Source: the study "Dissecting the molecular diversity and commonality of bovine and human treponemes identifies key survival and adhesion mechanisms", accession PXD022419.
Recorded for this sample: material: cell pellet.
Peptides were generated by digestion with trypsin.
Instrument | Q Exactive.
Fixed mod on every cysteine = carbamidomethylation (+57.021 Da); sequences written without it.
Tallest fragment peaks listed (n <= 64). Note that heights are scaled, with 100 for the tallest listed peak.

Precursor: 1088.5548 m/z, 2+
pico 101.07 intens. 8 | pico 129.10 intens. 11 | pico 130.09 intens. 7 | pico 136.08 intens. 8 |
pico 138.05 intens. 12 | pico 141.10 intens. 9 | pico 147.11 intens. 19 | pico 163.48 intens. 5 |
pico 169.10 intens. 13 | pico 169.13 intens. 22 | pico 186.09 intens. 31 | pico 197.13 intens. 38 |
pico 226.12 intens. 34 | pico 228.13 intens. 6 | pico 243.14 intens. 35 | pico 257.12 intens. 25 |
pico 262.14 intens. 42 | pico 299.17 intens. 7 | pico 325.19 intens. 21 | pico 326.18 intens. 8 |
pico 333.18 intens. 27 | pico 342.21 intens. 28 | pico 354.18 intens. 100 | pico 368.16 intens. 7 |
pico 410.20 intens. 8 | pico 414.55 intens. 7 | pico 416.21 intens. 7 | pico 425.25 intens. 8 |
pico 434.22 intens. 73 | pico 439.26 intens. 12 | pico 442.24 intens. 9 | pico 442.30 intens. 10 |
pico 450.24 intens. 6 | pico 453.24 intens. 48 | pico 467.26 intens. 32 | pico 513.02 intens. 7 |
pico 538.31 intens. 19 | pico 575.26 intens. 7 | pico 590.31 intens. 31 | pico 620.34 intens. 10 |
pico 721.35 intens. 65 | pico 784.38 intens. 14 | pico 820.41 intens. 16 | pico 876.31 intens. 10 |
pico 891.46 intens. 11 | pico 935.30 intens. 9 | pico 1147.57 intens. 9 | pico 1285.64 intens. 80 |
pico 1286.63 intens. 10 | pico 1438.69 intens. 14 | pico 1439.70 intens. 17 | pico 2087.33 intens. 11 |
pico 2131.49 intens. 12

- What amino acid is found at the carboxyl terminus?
  Lysine (K)

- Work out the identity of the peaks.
  147.11 -> y1 +K; 262.14 -> y2 +D; 333.18 -> y3 +A; 434.22 -> y4 +T; 590.31 -> y6 +GV; 721.35 -> y7 +M; 820.41 -> y8 +V; 891.46 -> y9 +A; 1147.57 -> y12 +ANA; 1438.69 -> y14 +YQ; 197.13 -> b2 +VP; 325.19 -> b4 +AG; 453.24 -> b5 +Q; 1285.64 -> b13; 129.10 -> y1-H2O; 130.09 -> y1-NH3; 416.21 -> y4-H2O; 620.34 -> b7-NH3; 169.13 -> a2; 425.25 -> a5; 141.10 -> internal-PA-CO; 169.10 -> internal-PA; 186.09 -> internal-GQ; 226.12 -> internal-PAG; 257.12 -> internal-AGQ; 299.17 -> internal-GQL; 354.18 -> internal-PAGQ; 467.26 -> internal-PAGQL; 101.07 -> Imm-Q; 136.08 -> Imm-Y; 1439.70 -> y14 isotope

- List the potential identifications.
  VPAGQLATYQANAAVMGVTADK
Probability correct: 99%
Other candidates: none close

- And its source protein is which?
  Leucine rich repeat-containing protein (HMPREF9195_00180, A0AA87TG20, Treponema medium), residues 277 to 298.

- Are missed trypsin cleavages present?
  Missed sites: 0.

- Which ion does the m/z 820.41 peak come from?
  The annotation at m/z 820.41 is y8, which stands for the last 8 residues (VMGVTADK), charge 1+.

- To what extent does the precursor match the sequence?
  The computed m/z is 1088.5570; the error is therefore -2.0 ppm.